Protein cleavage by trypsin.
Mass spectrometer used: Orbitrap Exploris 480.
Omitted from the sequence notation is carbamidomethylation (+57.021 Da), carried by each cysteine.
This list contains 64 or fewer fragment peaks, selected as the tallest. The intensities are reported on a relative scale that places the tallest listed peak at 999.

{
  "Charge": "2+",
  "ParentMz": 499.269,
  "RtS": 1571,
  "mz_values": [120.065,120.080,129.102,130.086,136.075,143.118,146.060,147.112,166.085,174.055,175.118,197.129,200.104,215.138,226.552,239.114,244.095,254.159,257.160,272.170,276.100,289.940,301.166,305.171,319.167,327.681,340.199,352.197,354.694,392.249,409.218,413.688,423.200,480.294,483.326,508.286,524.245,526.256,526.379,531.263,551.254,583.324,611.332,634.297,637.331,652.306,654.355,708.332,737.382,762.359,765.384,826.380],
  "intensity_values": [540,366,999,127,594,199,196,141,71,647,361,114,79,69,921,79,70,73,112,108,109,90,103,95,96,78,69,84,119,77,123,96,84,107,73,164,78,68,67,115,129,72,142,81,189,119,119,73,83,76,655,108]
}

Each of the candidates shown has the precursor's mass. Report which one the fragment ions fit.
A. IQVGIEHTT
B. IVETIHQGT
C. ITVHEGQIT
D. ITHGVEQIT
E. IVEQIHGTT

Choice D, ITHGVEQIT.

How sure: very strong, 99%
Peak assignments: 120.065 [y1], 215.138 [b2], 352.197 [b3], 409.218 [b4], 508.286 [b5], 637.331 [b6], 319.167 [b6^2], 765.384 [b7], 197.129 [b2-18], 480.294 [a5], 423.200 [internal HGVE]